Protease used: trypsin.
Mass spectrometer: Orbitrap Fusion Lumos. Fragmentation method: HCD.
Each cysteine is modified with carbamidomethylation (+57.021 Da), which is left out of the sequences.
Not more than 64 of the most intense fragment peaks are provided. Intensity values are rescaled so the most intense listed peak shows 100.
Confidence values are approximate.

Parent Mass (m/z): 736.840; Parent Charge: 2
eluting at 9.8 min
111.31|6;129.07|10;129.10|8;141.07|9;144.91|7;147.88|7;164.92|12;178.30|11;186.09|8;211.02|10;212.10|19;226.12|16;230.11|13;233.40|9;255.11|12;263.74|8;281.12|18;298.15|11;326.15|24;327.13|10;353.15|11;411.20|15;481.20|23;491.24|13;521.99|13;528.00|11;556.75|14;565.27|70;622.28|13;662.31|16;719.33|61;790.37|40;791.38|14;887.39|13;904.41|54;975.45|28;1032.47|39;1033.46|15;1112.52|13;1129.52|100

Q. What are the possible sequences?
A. AGTNPGANAGGNGGTEK (firm, 99%)

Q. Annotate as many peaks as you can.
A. 491.24 y(5); 662.31 y(7); 719.33 y(8); 790.37 y(9); 904.41 y(10); 975.45 y(11); 1032.47 y(12); 1129.52 y(13); 565.27 y(13)++; 622.28 y(14)++; 129.07 b(2); 230.11 b(3); 129.10 y(1)-H2O; 887.39 y(10)-NH3; 556.75 y(13)-NH3++; 212.10 b(3)-H2O; 326.15 b(4)-H2O; 327.13 b(4)-NH3; 481.20 b(6)-NH3; 186.09 internal AN; 226.12 internal PGA; 411.20 internal PGANA

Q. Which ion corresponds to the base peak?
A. mz=1129.52; ion=y(13); description=the last 13 residues (PGANAGGNGGTEK), charge 1+